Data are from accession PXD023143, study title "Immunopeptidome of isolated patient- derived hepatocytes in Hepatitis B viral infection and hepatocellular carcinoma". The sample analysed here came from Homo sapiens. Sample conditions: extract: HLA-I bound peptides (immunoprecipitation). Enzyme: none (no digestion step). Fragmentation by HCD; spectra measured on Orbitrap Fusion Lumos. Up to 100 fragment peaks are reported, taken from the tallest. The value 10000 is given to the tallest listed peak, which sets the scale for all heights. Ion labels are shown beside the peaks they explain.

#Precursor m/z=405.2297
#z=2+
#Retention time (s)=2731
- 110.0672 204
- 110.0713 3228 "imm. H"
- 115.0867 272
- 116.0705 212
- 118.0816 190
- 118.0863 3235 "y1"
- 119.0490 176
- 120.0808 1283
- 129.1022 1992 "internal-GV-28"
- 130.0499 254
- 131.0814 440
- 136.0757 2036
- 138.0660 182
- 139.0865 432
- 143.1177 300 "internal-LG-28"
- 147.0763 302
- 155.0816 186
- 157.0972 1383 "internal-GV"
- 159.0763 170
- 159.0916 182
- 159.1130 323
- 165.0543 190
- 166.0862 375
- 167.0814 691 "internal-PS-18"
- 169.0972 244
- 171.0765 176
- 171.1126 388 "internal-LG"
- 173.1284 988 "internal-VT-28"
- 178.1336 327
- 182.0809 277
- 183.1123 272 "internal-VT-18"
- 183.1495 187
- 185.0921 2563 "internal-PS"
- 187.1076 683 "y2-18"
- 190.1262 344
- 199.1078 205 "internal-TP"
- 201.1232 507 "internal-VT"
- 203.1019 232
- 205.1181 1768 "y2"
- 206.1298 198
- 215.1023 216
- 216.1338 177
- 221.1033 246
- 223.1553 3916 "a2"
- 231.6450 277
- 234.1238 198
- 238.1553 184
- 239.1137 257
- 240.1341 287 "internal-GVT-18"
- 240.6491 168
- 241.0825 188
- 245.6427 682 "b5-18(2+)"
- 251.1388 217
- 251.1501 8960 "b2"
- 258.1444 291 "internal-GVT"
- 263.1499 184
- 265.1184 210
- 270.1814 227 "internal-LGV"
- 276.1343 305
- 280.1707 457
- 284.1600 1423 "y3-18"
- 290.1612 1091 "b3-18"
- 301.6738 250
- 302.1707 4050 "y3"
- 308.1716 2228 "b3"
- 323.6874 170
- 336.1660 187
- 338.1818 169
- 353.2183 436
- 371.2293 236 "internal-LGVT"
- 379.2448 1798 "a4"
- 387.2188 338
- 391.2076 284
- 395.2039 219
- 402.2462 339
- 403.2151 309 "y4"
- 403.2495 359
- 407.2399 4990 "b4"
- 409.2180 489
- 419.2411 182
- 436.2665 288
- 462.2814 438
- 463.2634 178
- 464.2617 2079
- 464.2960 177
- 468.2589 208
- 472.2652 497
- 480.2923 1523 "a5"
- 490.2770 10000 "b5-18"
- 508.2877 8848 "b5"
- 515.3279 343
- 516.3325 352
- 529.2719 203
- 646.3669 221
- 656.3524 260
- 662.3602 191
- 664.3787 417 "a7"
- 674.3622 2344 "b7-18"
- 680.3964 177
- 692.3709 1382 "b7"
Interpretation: HLGVTPSV (very strong)
Precursor error: +0.7 ppm
Source protein: Tripeptidyl-peptidase 1 (TPP1, O14773)
Protein positions: 197-204
Observed mass: 808.445 Da